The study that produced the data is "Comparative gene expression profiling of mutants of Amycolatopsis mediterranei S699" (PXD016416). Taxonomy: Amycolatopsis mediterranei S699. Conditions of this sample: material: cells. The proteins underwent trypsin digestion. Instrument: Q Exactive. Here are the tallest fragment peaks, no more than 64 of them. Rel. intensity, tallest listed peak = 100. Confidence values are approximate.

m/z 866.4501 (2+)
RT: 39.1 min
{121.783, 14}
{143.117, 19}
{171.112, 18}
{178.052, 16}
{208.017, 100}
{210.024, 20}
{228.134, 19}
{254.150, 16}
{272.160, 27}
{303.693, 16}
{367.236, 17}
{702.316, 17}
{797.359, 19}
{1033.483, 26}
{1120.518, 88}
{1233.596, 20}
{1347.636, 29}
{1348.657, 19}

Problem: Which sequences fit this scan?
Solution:
#1 GITINISHVEYQTEK: 0.99

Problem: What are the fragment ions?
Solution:
* 143.117 = a2
* 171.112 = b2
* 228.134 = internal-IN
* 254.150 = b3-H2O
* 272.160 = b3
* 367.236 = b4-H2O
* 797.359 = y6
* 1033.483 = y8
* 1120.518 = y9
* 1233.596 = y10
* 1347.636 = y11

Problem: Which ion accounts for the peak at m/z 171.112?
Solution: At m/z 171.112: b2, corresponding to the first 2 residues (GI), charge 1+.